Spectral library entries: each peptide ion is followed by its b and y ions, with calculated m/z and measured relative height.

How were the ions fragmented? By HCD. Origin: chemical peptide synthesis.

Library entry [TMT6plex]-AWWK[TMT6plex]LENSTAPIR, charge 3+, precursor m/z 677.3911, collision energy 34
  175.119/999 [y(1)]
  301.207/416 [b(1)]
  385.256/166 [y(3)]
  456.293/83 [y(4)]
  487.287/166 [b(2)]
  515.816/333 [b(4)(2+)]
  557.341/83 [y(5)]
  572.358/250 [b(5)(2+)]
  636.879/500 [b(6)(2+)]
  644.373/83 [y(6)]
  673.366/166 [b(3)]
  679.404/250 [y(10)(2+)]
  693.900/166 [b(7)(2+)]
  737.416/166 [b(8)(2+)]
  758.416/333 [y(7)]
  772.443/250 [y(11)(2+)]
  787.940/333 [b(9)(2+)]
  823.459/666 [b(10)(2+)]
  865.483/333 [y(12)(2+)]
  887.458/166 [y(8)]
  928.527/250 [b(12)(2+)]
  1000.542/166 [y(9)]

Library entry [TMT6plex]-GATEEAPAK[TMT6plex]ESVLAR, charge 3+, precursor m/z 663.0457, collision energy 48
  175.119/999 [y(1)]
  246.156/160 [y(2)]
  287.192/430 [b(1)]
  358.229/430 [b(2)]
  359.240/150 [y(3)]
  458.309/80 [y(4)]
  459.276/330 [b(3)]
  545.341/290 [y(5)]
  588.319/629 [b(4)]
  600.369/60 [y(9)(2+)]
  635.888/30 [y(10)(2+)]
  674.383/80 [y(6)]
  700.409/10 [y(11)(2+)]
  717.362/609 [b(5)]
  721.898/60 [b(10)(2+)]
  765.414/50 [b(11)(2+)]
  788.399/290 [b(6)]
  885.452/20 [b(7)]
  956.489/50 [b(8)]
  1199.731/60 [y(9)]

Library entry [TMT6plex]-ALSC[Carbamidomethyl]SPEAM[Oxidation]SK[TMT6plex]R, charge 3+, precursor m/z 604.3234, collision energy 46
  175.119/839 [y(1)]
  266.692/440 [y(2)(2+)]
  301.207/999 [b(1)]
  310.208/230 [y(3)(2+)]
  414.291/689 [b(2)]
  419.244/40 [y(5)(2+)]
  501.323/609 [b(3)]
  532.377/30 [y(2)]
  619.409/100 [y(3)]
  661.354/529 [b(4)]
  748.386/719 [b(5)]
  845.439/60 [b(6)]
  974.481/210 [b(7)]
  1045.519/100 [b(8)]

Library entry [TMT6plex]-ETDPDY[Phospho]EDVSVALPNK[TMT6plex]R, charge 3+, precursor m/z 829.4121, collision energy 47
  175.119/200 [y(1)]
  359.213/270 [b(1)]
  372.240/70 [y(4)(2+)]
  428.782/30 [y(5)(2+)]
  460.260/140 [b(2)]
  464.301/30 [y(6)(2+)]
  513.835/20 [y(7)(2+)]
  532.377/20 [y(2)]
  557.351/10 [y(8)(2+)]
  575.287/999 [b(3)]
  606.885/30 [y(9)(2+)]
  646.420/10 [y(3)]
  664.398/20 [y(10)(2+)]
  672.340/20 [b(4)]
  743.473/190 [y(4)]
  787.367/440 [b(5)]
  856.557/50 [y(5)]
  927.594/80 [y(6)]
  1026.662/30 [y(7)]
  1030.397/20 [b(6)]
  1113.694/70 [y(8)]
  1212.763/30 [y(9)]
  1274.466/60 [b(8)]

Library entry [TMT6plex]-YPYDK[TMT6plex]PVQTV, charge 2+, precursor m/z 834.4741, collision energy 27
  347.193/30 [y(3)]
  393.234/999 [b(1)]
  490.286/20 [b(2)]
  543.314/70 [y(5)]
  563.321/170 [b(5)(2+)]
  611.847/30 [b(6)(2+)]
  638.361/120 [y(9)(2+)]
  653.350/20 [b(3)]
  661.381/180 [b(7)(2+)]
  725.411/320 [b(8)(2+)]
  768.377/480 [b(4)]
  775.935/220 [b(9)(2+)]
  900.572/350 [y(6)]
  1015.599/20 [y(7)]
  1125.635/30 [b(5)]
  1178.662/10 [y(8)]
  1275.715/270 [y(9)]
  1321.756/10 [b(7)]